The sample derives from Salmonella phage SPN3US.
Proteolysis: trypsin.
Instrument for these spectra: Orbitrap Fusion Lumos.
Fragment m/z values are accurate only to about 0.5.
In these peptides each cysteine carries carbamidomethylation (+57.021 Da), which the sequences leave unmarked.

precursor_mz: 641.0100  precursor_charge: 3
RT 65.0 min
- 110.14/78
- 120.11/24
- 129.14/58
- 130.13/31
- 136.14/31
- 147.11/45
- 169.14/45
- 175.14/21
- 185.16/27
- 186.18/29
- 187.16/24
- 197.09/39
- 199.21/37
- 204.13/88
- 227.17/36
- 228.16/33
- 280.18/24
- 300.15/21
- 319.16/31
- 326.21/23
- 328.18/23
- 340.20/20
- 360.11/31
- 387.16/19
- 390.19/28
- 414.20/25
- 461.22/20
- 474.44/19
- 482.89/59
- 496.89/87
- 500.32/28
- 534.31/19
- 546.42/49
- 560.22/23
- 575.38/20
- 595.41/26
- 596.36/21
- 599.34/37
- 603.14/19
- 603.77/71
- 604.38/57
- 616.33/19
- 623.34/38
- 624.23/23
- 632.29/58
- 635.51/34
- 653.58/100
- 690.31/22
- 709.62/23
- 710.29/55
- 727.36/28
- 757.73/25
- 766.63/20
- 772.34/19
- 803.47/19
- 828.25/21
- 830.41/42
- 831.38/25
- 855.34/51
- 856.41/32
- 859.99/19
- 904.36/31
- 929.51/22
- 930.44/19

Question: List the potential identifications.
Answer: DRDLVQQHVDVLLADGK
Confidence in the match: near certain
Other possibilities: none

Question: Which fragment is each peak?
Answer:
y1 +K: 147.11
y2 +G: 204.13
y3 +D: 319.16
y4 +A: 390.19
y6 +LL: 616.33
y8 +DV: 830.41
y9 +V: 929.51
b3 +DRD: 387.16
b4 +L: 500.32
b5 +V: 599.34
b5++: 300.15
b6 +Q: 727.36
b7 +Q: 855.34
b8++ +H: 496.89
b9++ +V: 546.42
b10++ +D: 603.77
b11++ +V: 653.58
b13++ +LL: 766.63
y1-H2O: 129.14
b12++ or b6-NH3: 710.29
Imm-H: 110.14
y8 isotope: 831.38
b7 isotope: 856.41

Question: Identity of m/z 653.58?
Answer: Peak m/z 653.58 -> b11++: the first 11 residues (DRDLVQQHVDV), charge 2+.

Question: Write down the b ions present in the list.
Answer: b3, b4, b5, b6, b7, b8, b9, b10, b11 and b13.

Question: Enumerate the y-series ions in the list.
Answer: y1, y2, y3, y4, y6, y8 and y9.

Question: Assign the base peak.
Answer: m/z 653.58 is b11++: the first 11 residues (DRDLVQQHVDV), charge 2+.